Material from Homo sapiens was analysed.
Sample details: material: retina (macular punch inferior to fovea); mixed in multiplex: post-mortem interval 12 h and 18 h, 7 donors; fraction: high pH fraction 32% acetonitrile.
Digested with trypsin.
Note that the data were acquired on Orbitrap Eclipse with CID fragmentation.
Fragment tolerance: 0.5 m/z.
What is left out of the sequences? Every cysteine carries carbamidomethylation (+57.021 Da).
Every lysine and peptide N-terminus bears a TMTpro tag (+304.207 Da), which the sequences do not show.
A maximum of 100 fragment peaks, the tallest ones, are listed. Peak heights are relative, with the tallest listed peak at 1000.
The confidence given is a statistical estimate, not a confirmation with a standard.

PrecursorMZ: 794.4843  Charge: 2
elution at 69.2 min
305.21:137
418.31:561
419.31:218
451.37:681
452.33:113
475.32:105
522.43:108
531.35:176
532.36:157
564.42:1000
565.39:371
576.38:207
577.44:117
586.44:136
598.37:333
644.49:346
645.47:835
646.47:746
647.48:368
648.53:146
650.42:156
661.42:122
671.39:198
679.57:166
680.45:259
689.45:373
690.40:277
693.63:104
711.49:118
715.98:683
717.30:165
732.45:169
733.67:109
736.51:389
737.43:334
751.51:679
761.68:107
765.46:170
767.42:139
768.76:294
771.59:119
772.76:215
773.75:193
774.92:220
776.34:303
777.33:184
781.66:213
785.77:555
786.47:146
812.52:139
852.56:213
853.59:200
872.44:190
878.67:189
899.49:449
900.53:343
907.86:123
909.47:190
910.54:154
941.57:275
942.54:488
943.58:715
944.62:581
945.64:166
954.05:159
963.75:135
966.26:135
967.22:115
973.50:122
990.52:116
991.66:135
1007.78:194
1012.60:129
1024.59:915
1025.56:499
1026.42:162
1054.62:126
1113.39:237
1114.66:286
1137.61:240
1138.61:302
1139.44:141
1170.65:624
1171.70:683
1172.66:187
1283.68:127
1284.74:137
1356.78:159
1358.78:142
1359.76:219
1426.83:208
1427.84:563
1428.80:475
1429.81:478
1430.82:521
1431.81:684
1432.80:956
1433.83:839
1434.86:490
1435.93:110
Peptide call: IGTIYGDLK [0.99]
PTMs: only the fixed ones; Precursor error: +0.7 ppm; Cleavages seen: 8 of 8; From protein: Alanine--tRNA ligase, cytoplasmic (AARS1, P49588); Protein positions: 576-584; Taxon: Homo sapiens; Measured neutral mass: 1586.954 Da; Termini: one end was not made by the enzyme; Order not shown by the fragments: none
Marked peaks: y1 451.37, y2 564.42, y3 679.57, y4 736.51, y5 899.49, y6 1012.60, y8 1170.65, b1 418.31, b2 475.32, b3 576.38, b4 689.45, b5 852.56, b6 909.47, b7 1024.59, b8 1137.61, y3-H2O 661.42, b4-H2O 671.39, p-H2O^2 785.77, b1 isotope 419.31, y1 isotope 452.33, y2 isotope 565.39, b7 isotope 1025.56